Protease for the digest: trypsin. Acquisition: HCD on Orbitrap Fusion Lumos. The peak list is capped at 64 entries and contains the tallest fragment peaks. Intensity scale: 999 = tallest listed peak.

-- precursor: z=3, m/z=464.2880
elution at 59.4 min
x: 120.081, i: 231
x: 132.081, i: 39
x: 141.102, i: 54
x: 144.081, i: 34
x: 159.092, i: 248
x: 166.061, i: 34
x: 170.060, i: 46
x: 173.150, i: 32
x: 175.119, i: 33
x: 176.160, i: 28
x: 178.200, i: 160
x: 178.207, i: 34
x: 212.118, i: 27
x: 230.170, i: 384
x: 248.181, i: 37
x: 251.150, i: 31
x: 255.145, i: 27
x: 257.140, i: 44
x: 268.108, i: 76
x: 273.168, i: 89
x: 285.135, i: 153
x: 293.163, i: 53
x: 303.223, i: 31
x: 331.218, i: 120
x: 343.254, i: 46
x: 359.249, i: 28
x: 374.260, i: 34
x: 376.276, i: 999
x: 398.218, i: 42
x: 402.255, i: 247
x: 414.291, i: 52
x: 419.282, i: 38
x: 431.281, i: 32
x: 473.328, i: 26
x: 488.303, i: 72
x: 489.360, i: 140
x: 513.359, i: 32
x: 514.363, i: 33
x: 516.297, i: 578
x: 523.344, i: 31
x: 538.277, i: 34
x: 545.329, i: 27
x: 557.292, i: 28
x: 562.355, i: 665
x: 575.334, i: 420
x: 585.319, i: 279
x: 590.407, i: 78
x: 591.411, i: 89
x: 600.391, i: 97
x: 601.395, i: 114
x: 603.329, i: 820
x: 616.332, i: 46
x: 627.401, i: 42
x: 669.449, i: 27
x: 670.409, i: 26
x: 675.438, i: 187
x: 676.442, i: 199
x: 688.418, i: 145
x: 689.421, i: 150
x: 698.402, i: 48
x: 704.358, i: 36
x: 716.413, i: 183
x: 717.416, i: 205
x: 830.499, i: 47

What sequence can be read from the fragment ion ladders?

For precursor m/z 464.2880 and charge 3+: neutral mass 1389.842 Da.

y series, read from the C-terminus, starting from water plus a proton (19.018):
y1 376.276: +357.258 = K(+229.16)
y2 562.355: +186.079 = W
y3 675.438: +113.083 = L/I
Step from the last y ion to MH+: 715.41 = a gap of unknown composition

With a proton (1.007) as the starting point, the b ladder from the N-terminus reads:
b1 331.218: +330.211 = T with the terminal +229.16
b2 402.255: +71.037 = A
b3 516.297: +114.042 = N
b4 603.329: +87.032 = S
b5 716.413: +113.084 = L/I
Gap between the last b ion and the whole peptide (MH+, less water): 656.43 = a gap of unknown composition

Matched to (+229.16)-TANSLLWK(+229.16), 1389.839 Da calc. Telling L from I takes more than these masses.

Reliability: 99%
Marked peaks: 159.09: W immonium | 230.17: intact tag | 273.17: y2-NH3++ | 303.22: a1 | 331.22: b1 | 359.25: y1-NH3 | 374.26: a2 | 376.28: y1 | 402.26: b2 | 488.30: a3 | 516.30: b3 | 545.33: y2-NH3 | 562.36: y2 | 575.33: a4 | 585.32: b4-H2O | 603.33: b4 | 675.44: y3 | 688.42: a5 | 698.40: b5-H2O | 716.41: b5